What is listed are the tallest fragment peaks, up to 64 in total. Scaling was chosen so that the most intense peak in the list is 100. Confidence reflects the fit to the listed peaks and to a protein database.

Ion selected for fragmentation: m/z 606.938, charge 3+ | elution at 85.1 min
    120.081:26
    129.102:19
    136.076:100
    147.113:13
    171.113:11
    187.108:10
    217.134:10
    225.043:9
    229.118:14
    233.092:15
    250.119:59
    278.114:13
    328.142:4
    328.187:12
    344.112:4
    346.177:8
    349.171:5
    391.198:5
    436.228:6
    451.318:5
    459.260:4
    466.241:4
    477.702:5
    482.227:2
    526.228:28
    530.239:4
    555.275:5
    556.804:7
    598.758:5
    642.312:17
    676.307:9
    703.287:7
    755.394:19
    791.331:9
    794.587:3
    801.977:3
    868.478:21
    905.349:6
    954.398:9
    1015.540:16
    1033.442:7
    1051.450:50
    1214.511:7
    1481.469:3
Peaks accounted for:
147.113,y1+
349.171,y3+
676.307,y5+
791.331,y6+
954.398,y7+
477.702,y7++
1051.450,y8+
526.228,y8++
1214.511,y9+
278.114,b2+
391.198,b3+
129.102,y1-H2O+
1033.442,y8-H2O+
598.758,y9-H2O++
250.119,a2+
229.118,int. LD
328.142,int. HW[+3.9949]
328.187,int. LDV
703.287,int. PYDHW[+3.9949]
136.076,immonium Y
Best match: NYLDVYPYDHW[+3.9949]SDK - strong
Mods: oxidation to kynurenine on W11
Molecular formula: C84H111N19O27
Monoisotopic mass: 1817.7897 Da
Share of listed intensity explained: 64%
Cleavages seen: 9 of 13
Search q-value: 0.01
Source protein: DNA topoisomerase 3-alpha (TOP3A, Q13472)
Position in protein: 476-489
Species: Homo sapiens
Neutral mass: 1817.792 Da
Order not shown by the fragments: N1-Y2, D4-V5, H10-W11, S12-D13

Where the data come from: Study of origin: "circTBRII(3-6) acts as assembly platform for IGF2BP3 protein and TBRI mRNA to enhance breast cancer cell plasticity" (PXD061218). The sample analysed here came from Homo sapiens. The proteins had been digested by trypsin. Instrument: Orbitrap Exploris 480, HCD.